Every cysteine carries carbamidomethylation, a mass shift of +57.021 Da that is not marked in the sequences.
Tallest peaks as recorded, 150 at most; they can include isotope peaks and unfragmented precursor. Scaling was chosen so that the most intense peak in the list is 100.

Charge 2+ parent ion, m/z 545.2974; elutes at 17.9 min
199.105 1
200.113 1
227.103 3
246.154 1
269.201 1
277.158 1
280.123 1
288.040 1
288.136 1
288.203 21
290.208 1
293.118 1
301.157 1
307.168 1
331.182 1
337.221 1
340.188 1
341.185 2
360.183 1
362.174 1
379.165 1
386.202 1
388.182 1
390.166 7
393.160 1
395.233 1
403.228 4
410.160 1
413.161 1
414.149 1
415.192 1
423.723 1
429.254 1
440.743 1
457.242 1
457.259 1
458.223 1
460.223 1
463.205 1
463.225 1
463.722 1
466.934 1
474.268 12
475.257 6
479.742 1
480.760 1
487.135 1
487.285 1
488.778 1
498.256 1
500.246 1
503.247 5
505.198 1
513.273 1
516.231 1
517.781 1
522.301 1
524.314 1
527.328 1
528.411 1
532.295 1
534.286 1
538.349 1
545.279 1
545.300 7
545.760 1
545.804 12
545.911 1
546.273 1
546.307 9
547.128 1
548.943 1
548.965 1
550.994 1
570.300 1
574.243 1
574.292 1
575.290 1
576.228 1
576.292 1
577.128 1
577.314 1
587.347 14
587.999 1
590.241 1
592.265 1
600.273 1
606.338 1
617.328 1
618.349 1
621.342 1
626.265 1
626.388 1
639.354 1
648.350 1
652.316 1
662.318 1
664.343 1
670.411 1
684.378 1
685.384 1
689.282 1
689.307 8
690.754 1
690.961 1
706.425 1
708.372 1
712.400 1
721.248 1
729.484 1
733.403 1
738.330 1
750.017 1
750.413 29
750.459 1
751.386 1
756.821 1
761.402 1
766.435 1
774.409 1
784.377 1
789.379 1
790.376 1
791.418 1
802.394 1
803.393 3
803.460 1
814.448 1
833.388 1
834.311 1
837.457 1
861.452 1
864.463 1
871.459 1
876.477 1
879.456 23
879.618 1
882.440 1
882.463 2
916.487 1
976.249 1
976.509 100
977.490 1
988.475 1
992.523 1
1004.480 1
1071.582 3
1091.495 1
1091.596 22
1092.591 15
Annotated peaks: y2 (288.20), y3 (403.23), y4 (474.27), y5 (587.35), y6 (750.41), y7 (879.46), y8 (976.51), b3 (340.19), b4 (503.25), b7 (802.39), y3-NH3 (386.20), y4-NH3 (457.24), y7-H2O (861.45), b7-H2O (784.38), a4 (475.26), precursor(2+) (545.30), internal-PE (227.10), internal-PEY (390.17)
Sequence: IPEYLADIR - near certain
Modifications: none
Elemental formula: C50H80N12O15
Matched intensity: 60%
Cleavages seen: 7 of 8
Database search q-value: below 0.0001

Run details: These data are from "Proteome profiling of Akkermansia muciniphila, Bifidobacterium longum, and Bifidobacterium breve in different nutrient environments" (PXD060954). The sample was obtained from Akkermansia muciniphila ATCC BAA-835. Experimental condition: strain: ATCC BAA-835; treatment: monoculture; medium: BHI base medium; material: cell pellet; time: 24 h. The protease used was trypsin. The instrument in this experiment was timsTOF Pro.